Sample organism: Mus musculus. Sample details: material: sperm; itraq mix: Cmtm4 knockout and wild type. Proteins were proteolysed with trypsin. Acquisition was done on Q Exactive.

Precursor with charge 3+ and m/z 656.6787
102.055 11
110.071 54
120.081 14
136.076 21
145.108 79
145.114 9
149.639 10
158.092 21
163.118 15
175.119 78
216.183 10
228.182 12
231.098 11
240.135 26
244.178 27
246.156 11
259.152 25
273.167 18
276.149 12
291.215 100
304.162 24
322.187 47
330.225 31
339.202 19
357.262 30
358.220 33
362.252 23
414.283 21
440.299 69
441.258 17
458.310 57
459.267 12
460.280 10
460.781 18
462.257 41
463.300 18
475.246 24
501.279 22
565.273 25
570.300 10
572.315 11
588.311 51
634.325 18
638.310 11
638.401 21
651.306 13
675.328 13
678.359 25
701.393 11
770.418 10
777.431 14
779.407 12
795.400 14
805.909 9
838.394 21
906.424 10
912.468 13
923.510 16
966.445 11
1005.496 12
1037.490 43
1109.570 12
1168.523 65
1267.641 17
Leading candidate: [+144.1021]-GGVTEISAADK[+144.1021]AEEFR
How sure: secure
Precursor error: -3.1 ppm | Explained intensity: 37% | Bond coverage: 10 of 15 | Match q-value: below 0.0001 | Protein's organism: Mus musculus | Neutral mass: 1967.014 Da | Order not fixed by the main ion series: G1-G2, S7-A8, A9-D10, A12-E14
Identified fragments: imm(E) 102.055; imm(F) 120.081; whole tag 145.108; y1-NH3 158.092; y1 175.119; b2 259.152; y2 322.187; a3 330.225; b3 358.220; b4-H2O 441.258; b4 459.267; y6++ 462.257; b5-H2O 570.300; b5 588.311; y10++ 634.325; y5 651.306; b6 701.393; b7-H2O 770.418; y13++ 805.909; y6 923.510; y8 1109.570; y10 1267.641